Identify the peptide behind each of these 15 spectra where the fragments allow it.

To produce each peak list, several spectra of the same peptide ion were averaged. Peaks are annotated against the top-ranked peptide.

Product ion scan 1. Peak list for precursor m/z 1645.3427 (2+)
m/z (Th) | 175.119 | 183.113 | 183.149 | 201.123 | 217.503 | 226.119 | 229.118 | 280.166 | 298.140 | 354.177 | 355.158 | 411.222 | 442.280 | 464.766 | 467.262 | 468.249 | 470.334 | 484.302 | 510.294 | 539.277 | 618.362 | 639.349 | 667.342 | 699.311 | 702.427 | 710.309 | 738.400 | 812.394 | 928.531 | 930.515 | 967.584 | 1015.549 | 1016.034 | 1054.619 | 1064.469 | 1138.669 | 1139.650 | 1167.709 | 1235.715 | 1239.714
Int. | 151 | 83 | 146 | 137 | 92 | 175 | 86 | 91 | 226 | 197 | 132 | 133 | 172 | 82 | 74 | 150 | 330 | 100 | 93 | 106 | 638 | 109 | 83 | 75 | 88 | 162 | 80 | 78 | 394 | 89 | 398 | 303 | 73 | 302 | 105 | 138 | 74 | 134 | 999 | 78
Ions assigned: 175.12 (y1), 442.28 (y4), 702.43 (y6), 928.53 (y8), 1138.67 (y10), 1235.72 (y11), 226.12 (b2), 355.16 (b3), 468.25 (b4), 539.28 (b5), 699.31 (b6), 812.39 (b7)
Shortlist:
1. PQEIAC[Carbamidomethyl]IIVEPVAGNM[Oxidation]NCVPPLPEFLPGLR	probable
Modifications: carbamidomethylation on C6 and oxidation on M16
Formula: C147H237N37O42S3
Share of listed intensity explained: 37%
Organism: Escherichia coli

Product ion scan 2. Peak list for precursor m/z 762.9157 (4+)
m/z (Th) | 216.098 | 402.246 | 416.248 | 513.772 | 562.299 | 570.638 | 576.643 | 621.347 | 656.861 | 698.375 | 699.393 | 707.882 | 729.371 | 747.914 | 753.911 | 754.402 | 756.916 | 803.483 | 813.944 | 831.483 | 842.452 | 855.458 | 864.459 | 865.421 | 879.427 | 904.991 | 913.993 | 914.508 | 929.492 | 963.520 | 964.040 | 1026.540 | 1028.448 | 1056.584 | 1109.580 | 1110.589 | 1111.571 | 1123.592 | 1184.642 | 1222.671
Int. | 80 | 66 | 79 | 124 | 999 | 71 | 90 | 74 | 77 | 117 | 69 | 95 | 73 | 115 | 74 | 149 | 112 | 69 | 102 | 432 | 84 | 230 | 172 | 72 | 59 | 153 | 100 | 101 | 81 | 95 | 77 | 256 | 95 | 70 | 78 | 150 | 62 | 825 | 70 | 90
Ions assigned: 729.37 (y6), 842.45 (y7), 929.49 (y8), 1026.54 (y9), 513.77 (y9 2+), 1123.59 (y10), 562.30 (y10 2+), 1222.67 (y11), 1109.58 (y21 2+), 621.35 (b5), 831.48 (b7), 416.25 (b7 2+), 1056.58 (b10), 1184.64 (b11), 656.86 (b12 2+), 756.92 (b14 2+), 813.94 (b15 2+), 864.46 (b16 2+), 576.64 (b16 3+), 913.99 (b17 2+), 963.52 (b18 2+), 698.38 (b13-H2O 2+), 747.91 (b14-H2O 2+), 855.46 (b16-H2O 2+), 904.99 (b17-H2O 2+), 803.48 (a7), 216.10 (internal NT), 914.51 (b17 2+ M+1)
Shortlist:
1. LVHRDPLPGAQQTVNTVVPPSLSAHC[Propionamide]LK	confident
Modifications: propionamide on C26
Formula: C134H222N40O39S
Share of listed intensity explained: 83%
Organism: Escherichia coli

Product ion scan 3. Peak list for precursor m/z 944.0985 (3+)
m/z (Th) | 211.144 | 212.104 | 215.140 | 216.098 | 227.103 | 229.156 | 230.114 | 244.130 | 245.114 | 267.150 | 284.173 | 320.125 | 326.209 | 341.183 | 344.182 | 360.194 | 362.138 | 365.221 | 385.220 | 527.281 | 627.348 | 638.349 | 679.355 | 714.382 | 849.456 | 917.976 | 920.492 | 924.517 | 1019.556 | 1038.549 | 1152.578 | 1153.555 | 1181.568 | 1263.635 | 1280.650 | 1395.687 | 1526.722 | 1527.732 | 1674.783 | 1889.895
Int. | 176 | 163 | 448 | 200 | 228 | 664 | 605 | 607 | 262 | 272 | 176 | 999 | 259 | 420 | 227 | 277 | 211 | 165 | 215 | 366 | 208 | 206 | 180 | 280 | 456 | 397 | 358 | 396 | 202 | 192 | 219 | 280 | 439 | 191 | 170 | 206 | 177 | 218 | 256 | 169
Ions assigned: 284.17 (y2), 385.22 (y3), 627.35 (y5), 714.38 (y6), 924.52 (y8), 1038.55 (y9), 1280.65 (y11), 1395.69 (y12), 1526.72 (y13), 267.15 (y2-NH3), 1263.64 (y11-NH3), 344.18 (internal EIT), 1527.73 (y13 M+1)
Shortlist:
1. [Methylthio]-EFFGSSQLSQFMDQNNPLSEITHK	probable
Modifications: methylthio (MMTS) blocking on the N-terminus
Formula: C123H184N32O41S2
Share of listed intensity explained: 24%
Organism: Escherichia coli

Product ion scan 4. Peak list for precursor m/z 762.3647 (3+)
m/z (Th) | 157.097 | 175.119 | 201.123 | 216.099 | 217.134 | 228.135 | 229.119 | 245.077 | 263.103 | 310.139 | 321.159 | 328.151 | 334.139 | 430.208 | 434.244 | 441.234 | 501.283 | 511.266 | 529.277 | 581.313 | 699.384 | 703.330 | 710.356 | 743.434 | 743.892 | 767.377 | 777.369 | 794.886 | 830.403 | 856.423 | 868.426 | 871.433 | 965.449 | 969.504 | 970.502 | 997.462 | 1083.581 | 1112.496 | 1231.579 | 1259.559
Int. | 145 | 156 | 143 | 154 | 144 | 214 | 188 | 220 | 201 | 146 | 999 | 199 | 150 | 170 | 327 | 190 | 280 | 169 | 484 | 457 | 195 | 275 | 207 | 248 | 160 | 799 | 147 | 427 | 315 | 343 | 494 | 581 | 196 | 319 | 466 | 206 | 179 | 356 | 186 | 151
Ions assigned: 767.38 (y5), 157.10 (b2), 228.14 (b3), 529.28 (b6), 856.42 (b9), 969.50 (b10), 201.12 (y1-NH3), 511.27 (b6-H2O), 501.28 (a6), 310.14 (internal PTE-H2O), 328.15 (internal PTE), 334.14 (internal GEF), 441.23 (internal PTEL), 703.33 (internal PTELFD)
Shortlist:
1. VGAGPFPTELFDETGEFLC[Carbamidomethyl]K[Propionamide]	probable
Modifications: carbamidomethylation on C19 and propionamide on K20
Formula: C104H153N23O33S
Share of listed intensity explained: 34%
Organism: Escherichia coli

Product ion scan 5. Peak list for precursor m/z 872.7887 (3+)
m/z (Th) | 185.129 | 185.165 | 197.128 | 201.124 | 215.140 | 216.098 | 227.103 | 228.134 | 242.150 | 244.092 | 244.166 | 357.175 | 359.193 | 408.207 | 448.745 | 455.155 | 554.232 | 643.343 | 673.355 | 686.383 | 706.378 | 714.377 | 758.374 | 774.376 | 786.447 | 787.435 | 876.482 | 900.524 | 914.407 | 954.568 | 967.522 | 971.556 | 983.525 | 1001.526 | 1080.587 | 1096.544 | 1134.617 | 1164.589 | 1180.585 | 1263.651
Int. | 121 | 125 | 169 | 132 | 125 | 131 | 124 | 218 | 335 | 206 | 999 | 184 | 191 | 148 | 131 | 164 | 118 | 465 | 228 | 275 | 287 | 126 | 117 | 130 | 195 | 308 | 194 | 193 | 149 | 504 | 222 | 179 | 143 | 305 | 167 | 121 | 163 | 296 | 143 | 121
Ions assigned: 244.17 (y2), 359.19 (y3), 673.36 (y6), 1001.53 (y9), 1164.59 (y10), 448.75 (b9 2+), 967.52 (b10), 983.53 (y9-H2O), 357.18 (internal LDQ)
Shortlist:
1. ATLKPEGQAALDQL[Oxidation]YSQLSNLDPK	probable
Modifications: oxidation on L14
Formula: C114H186N30O40
Share of listed intensity explained: 31%
Organism: Escherichia coli

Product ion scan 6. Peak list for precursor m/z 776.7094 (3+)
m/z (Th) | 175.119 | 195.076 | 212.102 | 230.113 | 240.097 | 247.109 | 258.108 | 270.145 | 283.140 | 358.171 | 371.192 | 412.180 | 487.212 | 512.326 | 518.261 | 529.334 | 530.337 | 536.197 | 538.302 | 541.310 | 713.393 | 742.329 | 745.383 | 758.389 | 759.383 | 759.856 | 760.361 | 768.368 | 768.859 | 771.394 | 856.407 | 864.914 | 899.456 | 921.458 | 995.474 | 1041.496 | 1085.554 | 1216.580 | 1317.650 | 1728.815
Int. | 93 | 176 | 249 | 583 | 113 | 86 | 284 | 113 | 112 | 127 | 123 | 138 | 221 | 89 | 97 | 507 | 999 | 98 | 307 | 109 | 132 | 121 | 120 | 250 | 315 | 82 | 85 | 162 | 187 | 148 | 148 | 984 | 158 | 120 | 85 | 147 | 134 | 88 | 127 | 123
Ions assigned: 1085.55 (y9), 1216.58 (y10), 1317.65 (y11), 1728.82 (y15), 864.91 (y15 2+), 921.46 (y16 2+), 230.11 (b2), 358.17 (b3), 487.21 (b4), 1041.50 (y18-NH3 2+), 212.10 (b2-H2O), 856.41 (b15-H2O 2+), 240.10 (internal QE-H2O), 258.11 (internal QE), 283.14 (internal PNA), 371.19 (internal QEI), 412.18 (internal PNAE)
Shortlist:
1. TQQEIPNAETMKQTESHAVK[Carboxymethyl]	probable
Modifications: carboxymethylation on K20
Formula: C96H158N28O37S
Share of listed intensity explained: 46%
Organism: Escherichia coli

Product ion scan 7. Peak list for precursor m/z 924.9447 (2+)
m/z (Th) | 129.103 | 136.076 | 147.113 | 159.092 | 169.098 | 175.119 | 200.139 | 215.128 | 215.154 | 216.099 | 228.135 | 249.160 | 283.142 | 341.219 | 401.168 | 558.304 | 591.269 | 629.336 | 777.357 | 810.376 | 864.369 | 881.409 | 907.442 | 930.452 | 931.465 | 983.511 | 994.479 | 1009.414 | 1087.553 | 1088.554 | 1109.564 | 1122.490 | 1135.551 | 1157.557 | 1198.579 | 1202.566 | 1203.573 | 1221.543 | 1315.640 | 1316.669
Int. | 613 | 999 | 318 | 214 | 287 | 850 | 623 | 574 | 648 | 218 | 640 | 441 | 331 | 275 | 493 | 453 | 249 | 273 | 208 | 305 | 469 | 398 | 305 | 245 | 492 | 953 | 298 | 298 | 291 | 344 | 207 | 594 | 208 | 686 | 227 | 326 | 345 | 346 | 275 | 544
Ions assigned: 175.12 (y1), 591.27 (y5), 864.37 (y8), 1009.41 (y9), 1122.49 (y10), 228.14 (b2), 341.22 (b3), 200.14 (a2)
Shortlist:
1. NLLDTAVLE[Oxidation]GTDEESAR	confident
Modifications: oxidation on E9
Formula: C75H125N21O33
Share of listed intensity explained: 24%
Organism: Escherichia coli

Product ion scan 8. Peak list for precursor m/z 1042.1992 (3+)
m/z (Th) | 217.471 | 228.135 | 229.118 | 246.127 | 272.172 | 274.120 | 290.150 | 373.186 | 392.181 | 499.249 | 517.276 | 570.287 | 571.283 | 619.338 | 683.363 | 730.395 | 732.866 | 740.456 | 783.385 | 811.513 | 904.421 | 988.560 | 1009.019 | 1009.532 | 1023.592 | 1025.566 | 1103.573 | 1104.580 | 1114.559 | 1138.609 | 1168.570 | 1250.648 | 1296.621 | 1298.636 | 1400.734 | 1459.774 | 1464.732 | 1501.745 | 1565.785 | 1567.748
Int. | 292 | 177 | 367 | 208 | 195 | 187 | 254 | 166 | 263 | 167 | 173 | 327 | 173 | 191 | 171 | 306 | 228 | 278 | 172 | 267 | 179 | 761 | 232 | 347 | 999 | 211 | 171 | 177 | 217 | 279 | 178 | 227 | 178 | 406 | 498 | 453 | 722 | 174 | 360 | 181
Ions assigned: 740.46 (y6), 811.51 (y7), 1023.59 (y9), 1138.61 (y10), 1298.64 (y11), 499.25 (b6), 570.29 (b7), 683.36 (b8), 571.28 (b7 M+1)
Shortlist:
1. AGDIAAAIGLK[Carbamyl]DVTTGDTLC[Carbamidomethyl]DPDAPIILER	probable
Modifications: carbamylation on K11 and carbamidomethylation on C20
Formula: C133H222N36O48S
Share of listed intensity explained: 27%
Organism: Escherichia coli

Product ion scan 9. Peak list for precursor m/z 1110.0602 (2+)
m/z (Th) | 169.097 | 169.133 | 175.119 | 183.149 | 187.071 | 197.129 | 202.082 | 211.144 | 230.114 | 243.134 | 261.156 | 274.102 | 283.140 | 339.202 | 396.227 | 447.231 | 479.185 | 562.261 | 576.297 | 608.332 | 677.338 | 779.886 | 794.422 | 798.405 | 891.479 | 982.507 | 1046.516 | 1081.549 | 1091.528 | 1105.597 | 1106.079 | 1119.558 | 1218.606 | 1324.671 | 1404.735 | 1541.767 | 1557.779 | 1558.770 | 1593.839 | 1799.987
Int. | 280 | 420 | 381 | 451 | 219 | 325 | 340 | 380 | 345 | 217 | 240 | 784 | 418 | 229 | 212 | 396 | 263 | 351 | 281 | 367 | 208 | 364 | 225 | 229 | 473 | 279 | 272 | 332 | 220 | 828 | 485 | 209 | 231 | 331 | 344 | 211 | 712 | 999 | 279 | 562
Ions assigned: 608.33 (y5), 1324.67 (y12), 1593.84 (y15), 202.08 (b2), 479.19 (b4)
Shortlist:
1. NSNF[Oxidation]FGLVDGLNFAVQYLGK	probable
Modifications: oxidation on F4
Formula: C103H151N25O30
Share of listed intensity explained: 11%
Organism: Escherichia coli

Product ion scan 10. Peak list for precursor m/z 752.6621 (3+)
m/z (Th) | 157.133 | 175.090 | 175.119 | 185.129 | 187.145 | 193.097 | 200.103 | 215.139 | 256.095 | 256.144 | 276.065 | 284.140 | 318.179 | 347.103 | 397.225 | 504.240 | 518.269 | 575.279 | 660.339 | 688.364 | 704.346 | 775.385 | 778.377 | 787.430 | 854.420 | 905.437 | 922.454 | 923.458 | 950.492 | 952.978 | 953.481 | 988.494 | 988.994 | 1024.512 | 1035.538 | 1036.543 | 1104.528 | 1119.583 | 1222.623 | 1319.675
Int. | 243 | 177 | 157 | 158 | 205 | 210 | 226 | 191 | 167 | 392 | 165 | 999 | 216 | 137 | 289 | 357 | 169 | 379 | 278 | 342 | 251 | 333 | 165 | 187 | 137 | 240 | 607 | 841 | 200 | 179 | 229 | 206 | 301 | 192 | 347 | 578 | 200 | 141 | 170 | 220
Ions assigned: 175.12 (y1), 778.38 (y6), 688.36 (y11 2+), 276.07 (b2)
Shortlist:
1. C[Carbamidomethyl]DMVDDE[Oxidation]ELLELVE[Oxidation]MEVR	possible

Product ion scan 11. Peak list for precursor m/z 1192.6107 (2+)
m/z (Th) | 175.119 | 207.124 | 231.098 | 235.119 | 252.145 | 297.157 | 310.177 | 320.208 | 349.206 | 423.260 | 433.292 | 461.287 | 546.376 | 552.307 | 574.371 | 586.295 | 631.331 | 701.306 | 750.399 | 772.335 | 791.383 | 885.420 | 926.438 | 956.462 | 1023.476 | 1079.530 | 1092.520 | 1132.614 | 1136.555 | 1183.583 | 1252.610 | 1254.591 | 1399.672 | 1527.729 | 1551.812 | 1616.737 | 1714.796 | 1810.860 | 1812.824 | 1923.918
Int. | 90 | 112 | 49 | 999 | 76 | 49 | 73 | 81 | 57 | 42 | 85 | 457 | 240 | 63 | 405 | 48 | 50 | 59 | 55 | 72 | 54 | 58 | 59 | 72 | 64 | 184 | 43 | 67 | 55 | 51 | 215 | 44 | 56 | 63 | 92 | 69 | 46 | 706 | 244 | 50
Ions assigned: 310.18 (y2), 423.26 (y3), 552.31 (y4), 701.31 (y5), 772.34 (y6), 885.42 (y7), 956.46 (y8), 1252.61 (y11), 1399.67 (y12), 1527.73 (y13), 1810.86 (y16), 1923.92 (y17), 1079.53 (y19 2+), 461.29 (b4), 574.37 (b5), 1132.61 (b10), 750.40 (b14 2+), 433.29 (a4), 546.38 (a5), 207.12 (internal PH-CO), 235.12 (internal PH), 297.16 (internal PAQ)
Shortlist:
1. LLPHIPADQFPAQALAC[Methylthio]ELYK	confident
Modifications: methylthio (MMTS) blocking on C17
Formula: C110H170N26O29S2
Share of listed intensity explained: 77%
Organism: Escherichia coli

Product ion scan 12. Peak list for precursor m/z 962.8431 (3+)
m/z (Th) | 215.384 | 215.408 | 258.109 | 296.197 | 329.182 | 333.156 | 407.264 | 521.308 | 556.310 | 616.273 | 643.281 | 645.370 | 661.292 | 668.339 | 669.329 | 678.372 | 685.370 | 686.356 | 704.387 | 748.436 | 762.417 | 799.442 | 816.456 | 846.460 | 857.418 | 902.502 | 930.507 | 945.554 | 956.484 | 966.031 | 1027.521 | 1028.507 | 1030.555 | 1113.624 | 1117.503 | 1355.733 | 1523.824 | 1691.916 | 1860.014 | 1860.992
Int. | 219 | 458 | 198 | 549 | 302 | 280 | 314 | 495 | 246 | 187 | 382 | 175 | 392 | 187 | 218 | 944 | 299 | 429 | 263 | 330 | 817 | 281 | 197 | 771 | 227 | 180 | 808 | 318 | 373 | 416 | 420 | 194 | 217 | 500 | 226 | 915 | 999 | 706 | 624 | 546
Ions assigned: 645.37 (y5), 902.50 (y7), 1355.73 (y11), 678.37 (y11 2+), 1523.82 (y13), 762.42 (y13 2+), 1691.92 (y15), 846.46 (y15 2+), 1860.01 (y17), 930.51 (y17 2+), 966.03 (y18 2+), 1113.62 (y21 2+), 333.16 (b3), 661.29 (b7), 857.42 (b9), 956.48 (b10), 1027.52 (b11), 643.28 (b7-H2O), 258.11 (internal GEA), 296.20 (internal PVV), 329.18 (internal VQT), 1028.51 (b11 M+1), 1860.99 (y17 M+1)
Shortlist:
1. FGQGEAAPVVAPAPAPAPEVQTK[Formyl]HFTLK	possible
2. FGQGEAAPVVAPAPAPAPEVQT[Formyl]KHFTLK	possible
Organism: Escherichia coli

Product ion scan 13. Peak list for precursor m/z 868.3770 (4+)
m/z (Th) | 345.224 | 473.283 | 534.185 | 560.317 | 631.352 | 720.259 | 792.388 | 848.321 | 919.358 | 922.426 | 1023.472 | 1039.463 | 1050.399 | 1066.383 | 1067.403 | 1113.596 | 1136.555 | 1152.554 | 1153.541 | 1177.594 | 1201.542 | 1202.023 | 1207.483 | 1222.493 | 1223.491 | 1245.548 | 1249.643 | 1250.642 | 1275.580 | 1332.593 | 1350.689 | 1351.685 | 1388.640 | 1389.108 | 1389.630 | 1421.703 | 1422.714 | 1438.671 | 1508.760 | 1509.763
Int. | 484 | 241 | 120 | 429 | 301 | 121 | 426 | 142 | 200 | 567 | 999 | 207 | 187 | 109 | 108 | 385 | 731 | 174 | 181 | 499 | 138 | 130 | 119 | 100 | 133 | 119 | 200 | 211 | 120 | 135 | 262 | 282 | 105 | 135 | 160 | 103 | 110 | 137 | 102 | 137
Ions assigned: 345.22 (y3), 473.28 (y4), 560.32 (y5), 631.35 (y6), 922.43 (y8), 1023.47 (y9), 1136.56 (y10), 1249.64 (y11), 1350.69 (y12), 1508.76 (y14), 1050.40 (b9), 1250.64 (y11 M+1), 1351.69 (y12 M+1), 1509.76 (y14 M+1)
Shortlist:
1. SMEEWQAMGVM[Oxidation]NYEMESATLLTMC[Carbamidomethyl]ASQGLR	unlikely
2. SMEEWQAM[Oxidation]GVMNYEMESATLLTMC[Carbamidomethyl]ASQGLR	unlikely
3. SM[Oxidation]EEWQAMGVMNYEMESATLLTMC[Carbamidomethyl]ASQGLR	unlikely
4. SMEEWQAMGVMNYEM[Oxidation]ESATLLTMC[Carbamidomethyl]ASQGLR	unlikely

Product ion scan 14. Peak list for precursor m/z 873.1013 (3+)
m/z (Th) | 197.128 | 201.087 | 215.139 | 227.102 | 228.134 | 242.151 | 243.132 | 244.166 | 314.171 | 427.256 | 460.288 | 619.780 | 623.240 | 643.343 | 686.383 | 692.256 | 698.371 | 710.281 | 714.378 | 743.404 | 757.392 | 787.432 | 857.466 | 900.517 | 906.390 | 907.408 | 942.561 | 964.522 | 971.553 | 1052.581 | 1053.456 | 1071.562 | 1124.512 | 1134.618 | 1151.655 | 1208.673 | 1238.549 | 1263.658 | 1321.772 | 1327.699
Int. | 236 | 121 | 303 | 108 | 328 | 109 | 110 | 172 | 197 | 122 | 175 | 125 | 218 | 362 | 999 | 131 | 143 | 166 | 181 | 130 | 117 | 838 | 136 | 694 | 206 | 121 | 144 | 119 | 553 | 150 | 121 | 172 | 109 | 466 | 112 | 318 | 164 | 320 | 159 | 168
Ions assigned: 460.29 (y4), 686.38 (y6), 787.43 (y7), 900.52 (y8), 971.55 (y9), 1134.62 (y10), 1263.66 (y11), 197.13 (internal PV), 215.14 (internal IT), 227.10 (internal PE), 243.13 (internal EI), 314.17 (internal EIA)
Shortlist:
1. NHDTGVSPVFAGGV[Oxidation]EYAITPEIATR	probable
Modifications: oxidation on V14
Formula: C115H177N31O39
Share of listed intensity explained: 52%
Organism: Escherichia coli

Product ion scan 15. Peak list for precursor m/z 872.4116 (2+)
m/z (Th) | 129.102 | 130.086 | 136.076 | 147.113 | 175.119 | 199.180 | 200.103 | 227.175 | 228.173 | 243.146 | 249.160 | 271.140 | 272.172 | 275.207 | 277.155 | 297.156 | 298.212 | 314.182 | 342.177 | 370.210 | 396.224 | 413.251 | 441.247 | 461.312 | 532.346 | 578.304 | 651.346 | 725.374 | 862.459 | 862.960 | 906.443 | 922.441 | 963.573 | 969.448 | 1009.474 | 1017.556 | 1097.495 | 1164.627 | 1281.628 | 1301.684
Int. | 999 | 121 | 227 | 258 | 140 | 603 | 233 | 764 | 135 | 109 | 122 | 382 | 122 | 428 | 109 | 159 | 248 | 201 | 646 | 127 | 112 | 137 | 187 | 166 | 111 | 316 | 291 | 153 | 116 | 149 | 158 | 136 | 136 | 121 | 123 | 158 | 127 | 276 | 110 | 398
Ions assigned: 147.11 (y1), 906.44 (y7), 1009.47 (y8), 227.18 (b2), 298.21 (b3), 129.10 (y1-H2O), 130.09 (y1-NH3), 199.18 (a2), 136.08 (Y immonium)
Shortlist:
1. LLAYNC[Carbamidomethyl]S[Oxidation]PSFNWQK	probable
Modifications: carbamidomethylation on C6 and oxidation on S7
Formula: C79H114N20O23S
Share of listed intensity explained: 36%
Organism: Escherichia coli

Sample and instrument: Sample: Escherichia coli. Fragmentation mode: HCD.